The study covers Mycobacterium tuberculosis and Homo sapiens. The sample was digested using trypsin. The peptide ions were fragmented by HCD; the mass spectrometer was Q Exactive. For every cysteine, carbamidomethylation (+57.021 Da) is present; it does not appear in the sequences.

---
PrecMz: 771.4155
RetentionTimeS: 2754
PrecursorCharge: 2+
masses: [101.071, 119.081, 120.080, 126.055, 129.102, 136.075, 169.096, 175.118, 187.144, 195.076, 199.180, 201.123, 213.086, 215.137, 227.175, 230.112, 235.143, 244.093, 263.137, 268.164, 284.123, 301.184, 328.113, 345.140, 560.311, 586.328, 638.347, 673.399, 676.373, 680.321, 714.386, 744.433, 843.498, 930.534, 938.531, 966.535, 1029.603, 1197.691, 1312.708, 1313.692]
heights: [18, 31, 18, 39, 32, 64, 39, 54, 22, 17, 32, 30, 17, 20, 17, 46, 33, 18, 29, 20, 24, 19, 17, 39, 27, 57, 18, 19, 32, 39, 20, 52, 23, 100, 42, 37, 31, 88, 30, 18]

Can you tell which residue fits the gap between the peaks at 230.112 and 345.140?
That is a gap of 115.028, so it matches aspartate (D) (residue mass 115.027).

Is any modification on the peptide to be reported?
No reportable modification.

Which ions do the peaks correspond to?
175.118 (y1), 560.311 (y5), 673.399 (y6), 744.433 (y7), 843.498 (y8), 930.534 (y9), 1029.603 (y10), 1197.691 (y12), 1312.708 (y13), 230.112 (b2), 345.140 (b3), 213.086 (b2-NH3), 328.113 (b3-NH3), 169.096 (PA internal), 201.123 (TV internal), 244.093 (QD internal), 268.164 (PAV internal), 284.123 (DPA internal), 101.071 (immonium Q)

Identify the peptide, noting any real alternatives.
{"TQDPAVSVALGQTVR": "99%"}